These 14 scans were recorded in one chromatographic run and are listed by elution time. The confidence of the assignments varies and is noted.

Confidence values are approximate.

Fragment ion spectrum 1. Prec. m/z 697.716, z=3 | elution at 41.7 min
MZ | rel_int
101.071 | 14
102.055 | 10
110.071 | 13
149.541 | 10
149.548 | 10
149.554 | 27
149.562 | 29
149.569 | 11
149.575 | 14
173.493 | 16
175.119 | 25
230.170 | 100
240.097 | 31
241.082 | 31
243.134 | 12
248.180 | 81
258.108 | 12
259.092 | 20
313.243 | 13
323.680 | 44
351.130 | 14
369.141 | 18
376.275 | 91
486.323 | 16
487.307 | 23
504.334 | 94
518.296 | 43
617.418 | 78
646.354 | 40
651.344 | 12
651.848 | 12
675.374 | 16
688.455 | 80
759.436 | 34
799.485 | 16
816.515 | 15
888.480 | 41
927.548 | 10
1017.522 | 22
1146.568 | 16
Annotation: 230.170 whole tag, 504.334 y2, 376.275 y1, 617.418 y3, 759.436 y10++, 487.307 y2-NH3, 486.323 y2-H2O, 101.071 immonium Q, 927.548 y5
Possible identities:
- [+229.1629]-QTDNISLYFYLQK[+229.1629] (0.30)
- [+229.1629]-M[+15.9949]AAGVEAAAEVAATEPK[+229.1629] isolated at M+1 (0.25)
The evidence is split between these peptides.

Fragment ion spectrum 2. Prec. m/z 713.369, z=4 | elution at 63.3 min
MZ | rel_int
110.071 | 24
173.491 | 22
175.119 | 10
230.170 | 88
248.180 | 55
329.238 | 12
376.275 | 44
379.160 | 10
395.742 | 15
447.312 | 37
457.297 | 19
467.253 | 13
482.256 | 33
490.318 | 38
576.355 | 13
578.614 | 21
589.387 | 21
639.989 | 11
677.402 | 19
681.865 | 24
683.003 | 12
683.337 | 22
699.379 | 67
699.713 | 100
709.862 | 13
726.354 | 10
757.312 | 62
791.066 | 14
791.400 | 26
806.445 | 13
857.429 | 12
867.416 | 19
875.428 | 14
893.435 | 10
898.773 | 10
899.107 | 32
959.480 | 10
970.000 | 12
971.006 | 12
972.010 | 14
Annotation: -
Possible identities: no confident match

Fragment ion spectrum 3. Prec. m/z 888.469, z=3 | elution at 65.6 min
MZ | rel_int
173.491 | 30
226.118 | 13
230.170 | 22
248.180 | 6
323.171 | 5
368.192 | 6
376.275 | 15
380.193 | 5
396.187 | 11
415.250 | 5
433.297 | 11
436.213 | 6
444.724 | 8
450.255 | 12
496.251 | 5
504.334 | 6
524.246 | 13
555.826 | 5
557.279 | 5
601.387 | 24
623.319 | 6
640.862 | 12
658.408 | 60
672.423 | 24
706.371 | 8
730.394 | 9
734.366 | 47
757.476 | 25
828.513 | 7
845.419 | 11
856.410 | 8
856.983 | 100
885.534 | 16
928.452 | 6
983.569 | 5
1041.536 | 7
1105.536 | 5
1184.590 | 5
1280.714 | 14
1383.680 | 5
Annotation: 658.408 y5, 734.366 b5, 757.476 y6, 601.387 y4, 230.170 whole tag, 885.534 y8, 376.275 y1, 1280.714 y12, 524.246 P[+15.9949]GPQGA internal, 226.118 PQ internal, 450.255 b2, 640.862 y12++, 396.187 P[+15.9949]GPQ internal, 433.297 y2, 706.371 a5, 828.513 y7, 368.192 PAGAA internal, 504.334 y3, 1383.680 b14, 380.193 PGPAG internal, 1184.590 b11, 555.826 y10++, 323.171 PGPA internal
Possible identities:
- [+229.1629]-GYP[+15.9949]GNPGPAGAAGAP[+15.9949]GPQGAVGPAGK[+229.1629] (0.70)

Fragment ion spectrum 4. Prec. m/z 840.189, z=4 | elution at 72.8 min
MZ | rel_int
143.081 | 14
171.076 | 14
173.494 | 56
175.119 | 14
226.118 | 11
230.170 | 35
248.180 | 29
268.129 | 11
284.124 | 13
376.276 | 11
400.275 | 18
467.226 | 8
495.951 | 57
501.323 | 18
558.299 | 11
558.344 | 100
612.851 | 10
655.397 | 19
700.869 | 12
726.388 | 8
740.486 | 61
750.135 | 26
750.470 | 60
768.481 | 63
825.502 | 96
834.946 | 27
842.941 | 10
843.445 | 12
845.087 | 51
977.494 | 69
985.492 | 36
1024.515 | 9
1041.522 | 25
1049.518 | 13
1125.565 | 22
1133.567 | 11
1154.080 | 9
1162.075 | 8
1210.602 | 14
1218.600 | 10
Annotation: 558.344 b4, 825.502 b7, 977.494 y19++, 768.481 b6, 740.486 a6, 750.470 b6-H2O, 845.087 y26+++, 230.170 whole tag, 834.946 y16++, 1041.522 y21++, 1125.565 y13, 655.397 b5, 501.323 b3, 400.275 b2, 143.081 P[+15.9949]G-CO internal, 175.119 y1, 171.076 P[+15.9949]G internal, 284.124 P[+15.9949]GP[+15.9949] internal, 226.118 GPA internal, 1133.567 y23++, 268.129 GPP[+15.9949] internal, 558.299 y6, 1218.600 y25++, 1024.515 y12, 467.226 PSGPAG internal, 726.388 y8, 1162.075 y24++
Possible identities:
- [+229.1629]-GLTGPIGPP[+15.9949]GP[+15.9949]AGAP[+15.9949]GDK[+229.1629]GETGPSGPAGPTGAR (0.35)
- [+229.1629]-GLTGPIGP[+15.9949]P[+15.9949]GPAGAP[+15.9949]GDK[+229.1629]GETGPSGPAGPTGAR (0.30)
Localization is not certain.

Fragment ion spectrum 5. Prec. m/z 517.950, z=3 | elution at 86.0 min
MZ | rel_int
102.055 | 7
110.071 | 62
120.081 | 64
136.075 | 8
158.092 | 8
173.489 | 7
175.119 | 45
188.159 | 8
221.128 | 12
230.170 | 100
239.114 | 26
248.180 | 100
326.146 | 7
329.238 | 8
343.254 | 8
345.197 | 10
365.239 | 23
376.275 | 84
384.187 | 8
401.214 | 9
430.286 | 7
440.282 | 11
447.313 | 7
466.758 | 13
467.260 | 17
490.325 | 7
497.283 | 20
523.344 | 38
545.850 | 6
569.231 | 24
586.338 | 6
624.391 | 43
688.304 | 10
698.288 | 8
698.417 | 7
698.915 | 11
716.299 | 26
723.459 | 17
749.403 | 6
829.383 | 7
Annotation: 230.170 whole tag, 376.275 y1, 120.081 immonium F, 110.071 immonium H, 624.391 y3, 523.344 y2, 239.114 b2, 716.299 b6, 569.231 b5, 723.459 y4, 688.304 a6, 698.288 b6-H2O, 829.383 b7, 326.146 b3
Possible identities:
- THSDQFLVTFK[+229.1629] (0.99)

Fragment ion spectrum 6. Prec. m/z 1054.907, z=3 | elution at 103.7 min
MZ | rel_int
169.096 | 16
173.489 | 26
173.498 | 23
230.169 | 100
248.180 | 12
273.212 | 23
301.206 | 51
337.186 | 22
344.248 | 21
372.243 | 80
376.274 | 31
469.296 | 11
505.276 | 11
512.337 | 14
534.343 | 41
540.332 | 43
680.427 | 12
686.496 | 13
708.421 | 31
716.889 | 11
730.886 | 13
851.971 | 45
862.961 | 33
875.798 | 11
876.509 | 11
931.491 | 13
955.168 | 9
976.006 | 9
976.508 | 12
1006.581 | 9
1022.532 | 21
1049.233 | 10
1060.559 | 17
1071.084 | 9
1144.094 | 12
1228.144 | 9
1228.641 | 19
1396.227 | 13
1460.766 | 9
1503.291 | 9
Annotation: 230.169 whole tag, 372.243 b2, 301.206 b1, 851.971 y11++, 540.332 b4, 534.343 y3, 376.274 y1, 708.421 b6, 273.212 a1, 337.186 APAP internal, 344.248 a2, 1022.532 y7, 1228.641 y19++ M+1, 169.096 AP internal, 512.337 a4, 1396.227 y23++, 680.427 a6, 1144.094 y17++, 976.508 y13++ M+1, 469.296 b3, 505.276 PAPAPA internal, 876.509 b8, 1049.233 precursor-NH3+++, 1228.144 y19++, 1071.084 b18++, 1460.766 b14, 976.006 y13++
Possible identities:
- [+229.1629]-AAPAPAPAPAPAPEPPK[+229.1629]EPEFDASK[+229.1629] with a sodium ion in place of a proton (+21.982 Da) (unlocalised) (0.90)

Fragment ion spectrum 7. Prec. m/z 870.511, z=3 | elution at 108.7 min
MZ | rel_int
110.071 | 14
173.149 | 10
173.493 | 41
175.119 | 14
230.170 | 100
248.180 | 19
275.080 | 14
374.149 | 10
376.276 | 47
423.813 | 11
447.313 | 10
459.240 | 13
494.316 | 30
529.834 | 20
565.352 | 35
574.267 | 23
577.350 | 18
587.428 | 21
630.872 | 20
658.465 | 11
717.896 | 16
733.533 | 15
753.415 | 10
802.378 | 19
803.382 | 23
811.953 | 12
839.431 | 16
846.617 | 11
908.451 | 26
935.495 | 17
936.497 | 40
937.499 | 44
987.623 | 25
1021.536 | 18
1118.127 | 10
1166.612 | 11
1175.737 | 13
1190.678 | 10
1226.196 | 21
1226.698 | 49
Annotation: 230.170 whole tag, 376.276 y1, 494.316 b5++, 987.623 b5, 587.428 b1, 529.834 b6++, 658.465 b2
Possible identities:
- [+229.1629]-K[+229.1629]ALTDAGC[+57.0215]NLNPLQYIK[+229.1629] isolated at M+3 (0.50)

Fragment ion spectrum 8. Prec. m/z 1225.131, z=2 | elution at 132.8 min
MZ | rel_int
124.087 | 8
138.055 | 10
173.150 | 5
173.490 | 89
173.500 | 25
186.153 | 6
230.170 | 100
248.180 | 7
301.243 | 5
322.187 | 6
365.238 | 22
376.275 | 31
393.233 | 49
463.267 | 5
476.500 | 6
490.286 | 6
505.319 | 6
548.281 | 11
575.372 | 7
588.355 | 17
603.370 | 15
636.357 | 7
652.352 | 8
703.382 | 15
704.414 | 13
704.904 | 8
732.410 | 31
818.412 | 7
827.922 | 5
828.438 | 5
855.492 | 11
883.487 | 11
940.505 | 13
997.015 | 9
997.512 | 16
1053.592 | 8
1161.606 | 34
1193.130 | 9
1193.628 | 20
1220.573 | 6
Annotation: 230.170 whole tag, 393.233 b1, 376.275 y1, 365.238 a1, 1193.628 precursor-CH4SO++ M+1, 588.355 y3-CH4SO, 703.382 y4-CH4SO, 603.370 b3, 940.505 b6, 883.487 b5, 855.492 a5, 548.281 PIE[+14.0157]HG internal, 1193.130 precursor-CH4SO++, 1053.592 b7, 652.352 y3, 575.372 a3, 818.412 y5-CH4SO, 505.319 y2, 490.286 b2
Possible identities:
- [+229.1629]-YPIE[+14.0157]HGIITNWDDM[+15.9949]EK[+229.1629] (0.30)

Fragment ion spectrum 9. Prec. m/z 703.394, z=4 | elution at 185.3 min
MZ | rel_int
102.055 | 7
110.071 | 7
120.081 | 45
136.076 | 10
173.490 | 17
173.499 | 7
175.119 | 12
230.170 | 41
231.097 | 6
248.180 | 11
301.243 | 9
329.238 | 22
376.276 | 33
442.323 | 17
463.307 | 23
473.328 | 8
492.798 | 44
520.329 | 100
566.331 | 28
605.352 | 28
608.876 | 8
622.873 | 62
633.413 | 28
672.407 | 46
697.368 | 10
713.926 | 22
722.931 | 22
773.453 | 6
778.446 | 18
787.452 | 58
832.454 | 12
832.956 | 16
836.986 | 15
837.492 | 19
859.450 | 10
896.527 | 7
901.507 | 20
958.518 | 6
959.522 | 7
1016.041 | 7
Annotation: 520.329 y3, 622.873 b7++, 787.452 b10++, 672.407 b8++, 120.081 immonium F, 492.798 b5++, 230.170 whole tag, 376.276 y1, 633.413 y4, 566.331 b6++, 463.307 y2, 713.926 b9-H2O++, 722.931 b9++, 901.507 b12++, 837.492 b11++ M+1, 778.446 b10-H2O++, 836.986 b11++, 1016.041 b15++, 102.055 immonium E, 231.097 TE internal
Possible identities:
- [+229.1629]-QK[+229.1629]GPDFLVTEVEN[+0.9840]GGFLGSK[+229.1629] (0.90)

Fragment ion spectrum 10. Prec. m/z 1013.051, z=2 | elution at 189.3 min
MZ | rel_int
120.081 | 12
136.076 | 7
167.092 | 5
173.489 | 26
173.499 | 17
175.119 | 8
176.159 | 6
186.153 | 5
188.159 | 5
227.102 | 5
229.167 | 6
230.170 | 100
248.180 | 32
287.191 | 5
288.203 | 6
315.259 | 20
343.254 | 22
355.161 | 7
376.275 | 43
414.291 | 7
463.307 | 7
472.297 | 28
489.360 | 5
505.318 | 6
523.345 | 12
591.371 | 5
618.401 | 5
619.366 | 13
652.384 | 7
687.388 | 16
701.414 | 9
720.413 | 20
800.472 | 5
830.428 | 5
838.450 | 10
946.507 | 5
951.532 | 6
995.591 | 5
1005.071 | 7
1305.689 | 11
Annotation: 230.170 whole tag, 376.275 y1, 472.297 b2, 343.254 b1, 315.259 a1, 720.413 b4, 619.366 b3, 523.345 y2, 120.081 immonium F, 1305.689 y8, 838.450 y4, 355.161 PEQ internal, 652.384 y3, 951.532 y5, 591.371 a3, 946.507 b6, 227.102 PE internal
Possible identities:
- [+229.1629]-IEFTPEQIE[+57.0215]EFK[+229.1629] (0.70)

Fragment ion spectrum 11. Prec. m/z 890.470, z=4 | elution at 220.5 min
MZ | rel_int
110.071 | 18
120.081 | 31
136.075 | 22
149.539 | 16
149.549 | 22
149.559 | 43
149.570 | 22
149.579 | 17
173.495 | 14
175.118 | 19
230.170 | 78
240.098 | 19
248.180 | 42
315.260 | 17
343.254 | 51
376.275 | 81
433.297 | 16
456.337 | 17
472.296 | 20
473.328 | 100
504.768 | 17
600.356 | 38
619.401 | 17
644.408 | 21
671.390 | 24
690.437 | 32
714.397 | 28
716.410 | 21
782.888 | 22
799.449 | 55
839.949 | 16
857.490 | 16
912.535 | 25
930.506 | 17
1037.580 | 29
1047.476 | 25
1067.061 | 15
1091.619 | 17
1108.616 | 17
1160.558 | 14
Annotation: 230.170 whole tag, 799.449 b5, 600.356 b3, 912.535 b6, 671.390 b4, 716.410 y11++, 644.408 y6, 472.296 b2, 175.118 y1, 1067.061 y17++
Possible identities:
- [+229.1629]-ELQAQLQEQQ[+0.9840]VQVEMDMSK[+229.1629]PDLTAALR (0.15)
- [+229.1629]-ELQAQLQEQ[+0.9840]QVQVEMDMSK[+229.1629]PDLTAALR (0.10)
- [+229.1629]-ELQAQLQ[+0.9840]EQQVQVEMDMSK[+229.1629]PDLTAALR (0.10)
Localization is not certain.

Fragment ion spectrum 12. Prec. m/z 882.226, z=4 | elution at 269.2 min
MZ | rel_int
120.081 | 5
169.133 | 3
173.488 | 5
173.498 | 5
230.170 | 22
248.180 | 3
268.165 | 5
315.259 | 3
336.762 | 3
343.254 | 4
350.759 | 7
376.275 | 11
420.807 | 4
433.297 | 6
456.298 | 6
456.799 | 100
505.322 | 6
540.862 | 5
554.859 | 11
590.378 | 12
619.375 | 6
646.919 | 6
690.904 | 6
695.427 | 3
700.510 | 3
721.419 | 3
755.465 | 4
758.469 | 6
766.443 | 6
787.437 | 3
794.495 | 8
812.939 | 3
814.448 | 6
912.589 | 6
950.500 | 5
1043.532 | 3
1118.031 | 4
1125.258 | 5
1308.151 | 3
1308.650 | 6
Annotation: 230.170 whole tag, 376.275 y1, 505.322 y2, 120.081 immonium F
Possible identities:
- [+229.1629]-AAVAASGLNTLLEGDGQYTLLAPTNEAFEK[+229.1629] isolated at M+3 (0.45)

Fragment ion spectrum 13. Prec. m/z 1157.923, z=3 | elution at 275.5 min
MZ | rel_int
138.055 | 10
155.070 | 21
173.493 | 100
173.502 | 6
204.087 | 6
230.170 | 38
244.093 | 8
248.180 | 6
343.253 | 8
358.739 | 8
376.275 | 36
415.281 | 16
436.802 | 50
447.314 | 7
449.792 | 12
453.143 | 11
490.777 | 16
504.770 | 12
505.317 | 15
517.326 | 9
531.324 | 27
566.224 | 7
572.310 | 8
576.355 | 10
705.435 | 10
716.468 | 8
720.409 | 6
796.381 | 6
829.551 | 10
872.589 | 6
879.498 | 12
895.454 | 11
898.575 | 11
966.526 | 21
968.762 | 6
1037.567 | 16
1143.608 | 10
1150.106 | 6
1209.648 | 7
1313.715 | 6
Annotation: 230.170 whole tag, 376.275 y1, 966.526 y7, 1037.567 y8, 490.777 b4++, 415.281 b3++, 505.317 y2, 879.498 y6, 705.435 y4, 829.551 b3, 1143.608 b5, 572.310 b5++, 716.468 b2, 358.739 b2++, 1209.648 y10, 1313.715 b7
Possible identities:
- [+229.1629]-EK[+229.1629]LC[+47.9847]YVALDFENEMATAASSSSLEK[+229.1629] (0.90)

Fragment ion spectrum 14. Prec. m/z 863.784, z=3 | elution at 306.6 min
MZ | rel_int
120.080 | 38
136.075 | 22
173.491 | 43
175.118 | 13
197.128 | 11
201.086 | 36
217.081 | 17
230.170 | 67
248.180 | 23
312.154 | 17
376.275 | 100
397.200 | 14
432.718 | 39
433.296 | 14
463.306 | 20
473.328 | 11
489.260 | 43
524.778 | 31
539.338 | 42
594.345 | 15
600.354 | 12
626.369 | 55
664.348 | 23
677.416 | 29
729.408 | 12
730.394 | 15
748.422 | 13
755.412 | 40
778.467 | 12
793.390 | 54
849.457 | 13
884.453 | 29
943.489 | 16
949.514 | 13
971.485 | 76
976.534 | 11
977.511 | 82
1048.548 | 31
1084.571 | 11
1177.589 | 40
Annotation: 376.275 y1, 230.170 whole tag, 120.080 immonium F, 463.306 y2, 594.345 y3, 730.394 b5, 778.467 y5, 976.534 b7
Possible identities:
- [+229.1629]-N[+0.9840]AVSQFVSSMSASADVLAMSK[+229.1629] (0.55)
- [+229.1629]-NAVSQ[+0.9840]FVSSMSASADVLAMSK[+229.1629] (0.10)
Localization is not certain.

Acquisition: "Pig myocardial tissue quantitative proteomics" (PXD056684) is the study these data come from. Sample origin: Sus scrofa domesticus. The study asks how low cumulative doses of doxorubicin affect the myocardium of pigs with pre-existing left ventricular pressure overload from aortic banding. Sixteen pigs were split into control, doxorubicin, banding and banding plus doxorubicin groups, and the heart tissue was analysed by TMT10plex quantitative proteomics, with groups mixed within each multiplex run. Experimental condition: strain: Large White; material: myocardial tissue. For digestion, trypsin was used. Fragmentation was carried out by HCD, with Orbitrap Fusion as the instrument.